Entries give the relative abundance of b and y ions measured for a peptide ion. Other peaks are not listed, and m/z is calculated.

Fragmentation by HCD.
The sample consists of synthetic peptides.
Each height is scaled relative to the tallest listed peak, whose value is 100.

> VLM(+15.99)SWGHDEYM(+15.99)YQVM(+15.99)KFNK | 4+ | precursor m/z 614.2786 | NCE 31
m/z 213.160, intensità 100.00 (b_2)
m/z 782.423, intensità 60.74 (y_6)
m/z 683.354, intensità 54.44 (y_5)
m/z 147.113, intensità 40.50 (y_1)
m/z 698.973, intensità 40.50 (y_16^3)
m/z 261.156, intensità 37.96 (y_2)
m/z 911.400, intensità 36.72 (y_14^2)
m/z 408.224, intensità 31.64 (y_3)
m/z 910.482, intensità 30.37 (y_7)
m/z 1047.956, intensità 29.13 (y_16^2)
m/z 785.680, intensità 25.32 (y_18^3)
m/z 1073.545, intensità 24.05 (y_8)
m/z 536.319, intensità 22.79 (y_4)
m/z 360.195, intensità 15.19 (b_3)
m/z 537.276, intensità 15.19 (y_8^2)
m/z 607.936, intensità 15.19 (y_14^3)
m/z 669.962, intensità 15.19 (y_15^3)
m/z 814.360, intensità 15.19 (y_12^2)
m/z 447.227, intensità 13.93 (b_4)
m/z 882.890, intensità 13.93 (y_13^2)
m/z 617.763, intensità 11.40 (b_10^2)
m/z 691.281, intensità 11.40 (b_11^2)
m/z 756.847, intensità 10.13 (y_11^2)
m/z 391.715, intensità 6.33 (y_6^2)
m/z 455.744, intensità 6.33 (y_7^2)
m/z 588.929, intensità 6.33 (y_13^3)
m/z 1004.440, intensità 6.33 (y_15^2)
m/z 536.232, intensità 5.06 (b_9^2)
m/z 610.794, intensità 5.06 (y_9^2)
m/z 342.181, intensità 2.53 (y_5^2)

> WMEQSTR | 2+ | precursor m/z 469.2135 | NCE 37
m/z 751.340, intensità 100.00 (y_6)
m/z 620.300, intensità 93.02 (y_5)
m/z 491.257, intensità 45.00 (y_4)
m/z 175.119, intensità 26.00 (y_1)
m/z 363.199, intensità 20.00 (y_3)
m/z 276.167, intensità 10.00 (y_2)
m/z 318.127, intensità 3.00 (b_2)

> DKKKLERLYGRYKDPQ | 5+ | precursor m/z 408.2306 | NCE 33
m/z 244.129, intensità 100.00 (y_2)
m/z 517.632, intensità 68.90 (b_12^3)
m/z 147.076, intensità 66.65 (y_1)
m/z 598.672, intensità 64.45 (y_14^3)
m/z 560.330, intensità 62.21 (b_13^3)
m/z 648.346, intensità 46.66 (y_10^2)
m/z 775.944, intensità 33.33 (b_12^2)
m/z 250.663, intensità 24.44 (b_4^2)
m/z 513.276, intensità 22.22 (y_12^3)
m/z 463.277, intensità 17.77 (b_11^3)
m/z 432.567, intensità 15.55 (y_10^3)
m/z 372.224, intensità 13.33 (b_3)
m/z 555.974, intensità 13.33 (y_13^3)
m/z 307.205, intensità 4.44 (b_5^2)
m/z 411.243, intensità 4.44 (b_10^3)

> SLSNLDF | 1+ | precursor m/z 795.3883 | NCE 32
m/z 201.123, intensità 100.00 (b_2)
m/z 515.282, intensità 64.99 (b_5)
m/z 402.198, intensità 43.99 (b_4)
m/z 288.155, intensità 29.00 (b_3)
m/z 281.113, intensità 18.99 (y_2)
m/z 595.272, intensità 12.00 (y_5)
m/z 166.086, intensità 9.00 (y_1)
m/z 630.309, intensità 8.00 (b_6)
m/z 394.197, intensità 6.00 (y_3)

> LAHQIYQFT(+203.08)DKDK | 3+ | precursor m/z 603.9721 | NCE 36
m/z 322.187, intensità 100.00 (b_3)
m/z 450.246, intensità 81.98 (b_4)
m/z 390.235, intensità 45.00 (y_3)
m/z 262.140, intensità 39.99 (y_2)
m/z 563.330, intensità 39.99 (b_5)
m/z 505.262, intensità 24.00 (y_4)
m/z 726.393, intensità 17.00 (b_6)
m/z 147.113, intensità 16.00 (y_1)
m/z 854.452, intensità 10.00 (b_7)
m/z 1001.520, intensità 5.00 (b_8)
m/z 185.128, intensità 4.00 (b_2)

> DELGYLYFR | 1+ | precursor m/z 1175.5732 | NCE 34
m/z 1060.546, intensità 100.00 (y_8)
m/z 175.119, intensità 62.01 (y_1)
m/z 931.504, intensità 60.01 (y_7)
m/z 415.182, intensità 54.98 (b_4)
m/z 578.246, intensità 43.99 (b_5)
m/z 245.077, intensità 18.99 (b_2)
m/z 691.330, intensità 18.99 (b_6)
m/z 358.161, intensità 16.00 (b_3)
m/z 322.187, intensità 14.00 (y_2)
m/z 485.251, intensità 14.00 (y_3)
m/z 598.335, intensità 10.00 (y_4)
m/z 818.420, intensità 8.00 (y_6)
m/z 854.393, intensità 6.00 (b_7)
m/z 761.398, intensità 5.00 (y_5)
m/z 1001.461, intensità 2.00 (b_8)

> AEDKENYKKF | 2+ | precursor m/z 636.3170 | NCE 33
m/z 294.181, intensità 100.00 (y_2)
m/z 978.453, intensità 70.02 (b_8)
m/z 850.358, intensità 60.99 (b_7)
m/z 536.277, intensità 60.01 (y_8^2)
m/z 553.777, intensità 58.01 (b_9^2)
m/z 478.764, intensità 38.99 (y_7^2)
m/z 828.425, intensità 37.01 (y_6)
m/z 201.087, intensità 31.01 (b_2)
m/z 600.798, intensità 31.01 (y_9^2)
m/z 422.276, intensità 25.00 (y_3)
m/z 573.251, intensità 24.00 (b_5)